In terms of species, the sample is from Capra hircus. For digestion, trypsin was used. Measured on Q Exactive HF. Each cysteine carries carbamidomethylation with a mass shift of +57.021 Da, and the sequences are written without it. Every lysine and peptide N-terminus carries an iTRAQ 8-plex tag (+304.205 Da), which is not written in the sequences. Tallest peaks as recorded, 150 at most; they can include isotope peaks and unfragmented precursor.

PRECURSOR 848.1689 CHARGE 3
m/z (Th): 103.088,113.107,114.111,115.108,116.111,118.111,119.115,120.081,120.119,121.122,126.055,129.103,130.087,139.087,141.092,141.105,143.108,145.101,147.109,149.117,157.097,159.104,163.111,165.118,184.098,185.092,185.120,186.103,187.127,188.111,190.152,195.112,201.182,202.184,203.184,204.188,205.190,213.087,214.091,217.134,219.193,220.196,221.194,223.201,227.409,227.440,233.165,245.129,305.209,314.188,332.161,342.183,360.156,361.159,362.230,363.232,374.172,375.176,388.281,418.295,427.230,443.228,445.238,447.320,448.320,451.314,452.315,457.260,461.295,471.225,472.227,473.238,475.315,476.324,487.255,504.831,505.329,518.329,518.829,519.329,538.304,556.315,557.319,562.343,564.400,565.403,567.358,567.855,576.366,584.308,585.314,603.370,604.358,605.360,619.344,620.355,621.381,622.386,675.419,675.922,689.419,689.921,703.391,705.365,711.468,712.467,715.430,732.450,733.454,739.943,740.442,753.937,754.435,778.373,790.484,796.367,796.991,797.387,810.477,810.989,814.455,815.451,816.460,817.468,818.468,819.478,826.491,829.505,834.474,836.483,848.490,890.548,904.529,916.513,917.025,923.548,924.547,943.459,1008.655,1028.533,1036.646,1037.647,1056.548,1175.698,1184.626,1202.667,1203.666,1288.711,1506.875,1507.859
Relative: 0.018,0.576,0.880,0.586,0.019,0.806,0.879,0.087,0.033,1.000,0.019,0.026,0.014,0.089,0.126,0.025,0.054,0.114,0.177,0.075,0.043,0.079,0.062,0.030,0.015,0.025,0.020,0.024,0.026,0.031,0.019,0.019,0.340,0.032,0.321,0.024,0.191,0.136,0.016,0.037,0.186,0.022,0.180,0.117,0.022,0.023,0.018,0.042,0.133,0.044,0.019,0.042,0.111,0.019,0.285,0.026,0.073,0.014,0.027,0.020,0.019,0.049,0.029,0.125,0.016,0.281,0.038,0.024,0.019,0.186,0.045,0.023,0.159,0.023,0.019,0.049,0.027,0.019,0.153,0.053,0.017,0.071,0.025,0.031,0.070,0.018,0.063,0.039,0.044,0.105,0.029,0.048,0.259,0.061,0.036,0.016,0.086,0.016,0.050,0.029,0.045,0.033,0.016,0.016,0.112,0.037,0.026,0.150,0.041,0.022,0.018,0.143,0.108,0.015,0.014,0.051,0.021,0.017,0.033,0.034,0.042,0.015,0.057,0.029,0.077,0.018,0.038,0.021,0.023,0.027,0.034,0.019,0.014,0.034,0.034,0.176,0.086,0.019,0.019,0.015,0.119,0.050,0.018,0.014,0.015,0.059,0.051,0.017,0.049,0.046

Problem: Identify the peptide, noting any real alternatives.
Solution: GIEKPPFELPDFIK (confident)

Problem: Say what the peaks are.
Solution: 113.107 is tag reporter, 114.111 is tag reporter, 115.108 is tag reporter, 116.111 is tag reporter, 118.111 is tag reporter, 119.115 is tag reporter, 120.119 is tag reporter, 121.122 is tag reporter, 305.209 is tag ion, 362.230 is b1, 363.232 is b1 M+1, 447.320 is a2, 448.320 is a2 M+1, 451.314 is y1, 452.315 is y1 M+1, 473.238 is internal-LPDF, 475.315 is b2, 487.255 is internal-PFEL, 518.829 is b4++, 519.329 is b4++ M+1, 564.400 is y2, 565.403 is y2 M+1, 567.358 is b5++, 567.855 is b5++ M+1, 576.366 is a3, 584.308 is internal-PPFEL, 585.314 is internal-PPFEL M+1, 604.358 is b3, 605.360 is b3 M+1, 689.419 is b7++, 689.921 is b7++ M+1, 711.468 is y3, 712.467 is y3 M+1, 753.937 is b8++, 754.435 is b8++ M+1, 810.477 is b9++, 826.491 is y4, 916.513 is b11++, 923.548 is y5, 924.547 is y5 M+1, 1008.655 is a4, 1036.646 is b4, 1037.647 is b4 M+1, 1506.875 is b8

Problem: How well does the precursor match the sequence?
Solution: Calc. m/z 848.1731, error -5.0 ppm.

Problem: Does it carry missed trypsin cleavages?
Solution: Missed sites: 0.